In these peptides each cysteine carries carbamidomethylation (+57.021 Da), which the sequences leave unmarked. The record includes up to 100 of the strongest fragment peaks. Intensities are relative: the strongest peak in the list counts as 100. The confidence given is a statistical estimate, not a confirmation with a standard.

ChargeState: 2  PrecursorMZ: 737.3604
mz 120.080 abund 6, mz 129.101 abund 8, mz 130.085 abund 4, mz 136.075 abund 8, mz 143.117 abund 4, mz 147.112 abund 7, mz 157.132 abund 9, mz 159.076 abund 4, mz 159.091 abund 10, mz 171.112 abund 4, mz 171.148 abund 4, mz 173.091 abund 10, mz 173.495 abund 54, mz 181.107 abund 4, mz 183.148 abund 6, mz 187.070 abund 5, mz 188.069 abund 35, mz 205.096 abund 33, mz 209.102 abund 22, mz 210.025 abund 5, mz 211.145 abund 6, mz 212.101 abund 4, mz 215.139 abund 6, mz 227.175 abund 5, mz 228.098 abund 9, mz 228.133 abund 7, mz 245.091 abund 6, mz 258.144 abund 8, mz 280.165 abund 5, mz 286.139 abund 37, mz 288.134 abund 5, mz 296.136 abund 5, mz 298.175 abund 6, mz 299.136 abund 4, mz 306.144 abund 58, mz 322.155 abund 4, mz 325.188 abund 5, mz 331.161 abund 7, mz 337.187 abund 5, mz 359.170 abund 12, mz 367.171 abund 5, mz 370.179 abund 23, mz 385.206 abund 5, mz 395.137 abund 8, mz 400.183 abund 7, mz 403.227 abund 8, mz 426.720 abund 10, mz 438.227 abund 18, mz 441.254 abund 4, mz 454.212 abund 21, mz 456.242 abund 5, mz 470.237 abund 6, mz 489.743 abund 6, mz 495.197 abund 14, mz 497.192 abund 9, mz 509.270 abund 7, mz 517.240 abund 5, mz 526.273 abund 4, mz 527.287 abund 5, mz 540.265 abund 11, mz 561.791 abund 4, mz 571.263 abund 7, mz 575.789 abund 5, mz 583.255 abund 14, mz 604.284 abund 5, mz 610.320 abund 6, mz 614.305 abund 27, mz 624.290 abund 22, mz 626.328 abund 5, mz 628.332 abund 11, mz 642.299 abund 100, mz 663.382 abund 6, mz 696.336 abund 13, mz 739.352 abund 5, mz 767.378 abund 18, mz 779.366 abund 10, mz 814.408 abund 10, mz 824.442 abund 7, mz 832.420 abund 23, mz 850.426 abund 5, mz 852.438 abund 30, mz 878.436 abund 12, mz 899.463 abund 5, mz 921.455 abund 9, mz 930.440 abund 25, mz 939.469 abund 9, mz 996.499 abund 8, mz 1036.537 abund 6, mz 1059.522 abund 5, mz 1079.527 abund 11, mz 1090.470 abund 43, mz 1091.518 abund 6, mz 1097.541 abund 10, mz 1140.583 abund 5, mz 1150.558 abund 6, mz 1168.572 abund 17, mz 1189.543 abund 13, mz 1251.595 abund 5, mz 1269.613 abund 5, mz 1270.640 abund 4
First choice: HASAAGFPLSGTATW
Probability correct: 0.99
Mods: none | Matched intensity: 51% | Cleavages seen: 11 of 14 | Protein match: Rho GTPase-activating protein 45 (Arhgap45, Q3TBD2) | Species: Mus musculus | Measured neutral mass: 1472.706 Da | Order not shown by the fragments: H1-A2, A5-F7
Matched peaks:
- y1+, 205.10
- y2+, 306.14
- y8+, 832.42
- b2+, 209.10
- b3+, 296.14
- b4+, 367.17
- b7+, 642.30
- b8+, 739.35
- b8++, 370.18
- b9+, 852.44
- b9++, 426.72
- b10+, 939.47
- b10++, 470.24
- b11+, 996.50
- b12+, 1097.54
- b13+, 1168.57
- b14+, 1269.61
- y2-H2O+, 288.13
- y3-H2O+, 359.17
- y5-H2O+, 517.24
- y8-H2O+, 814.41
- b7-H2O+, 624.29
- b10-H2O+, 921.46
- b11-H2O++, 489.74
- b12-H2O+, 1079.53
- b12-H2O++, 540.27
- b13-H2O+, 1150.56
- b13-H2O++, 575.79
- b14-H2O+, 1251.60
- a2+, 181.11
- a7+, 614.31
- a9+, 824.44
- a13+, 1140.58
- int. AS, 159.08
- int. TA, 173.09
- int. PL-CO, 183.15
- int. PL, 211.15
- int. LSG, 258.14
- int. PLS-H2O, 280.17
- int. PLS, 298.18
- int. GTAT, 331.16
- int. PLSGT, 456.24
- immonium F, 120.08
- immonium W, 159.09

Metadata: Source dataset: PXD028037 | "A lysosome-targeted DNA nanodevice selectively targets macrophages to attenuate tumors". The sample comes from Mus musculus. Protein cleavage by trypsin. Spectra from Orbitrap Fusion Lumos, fragmentation method HCD.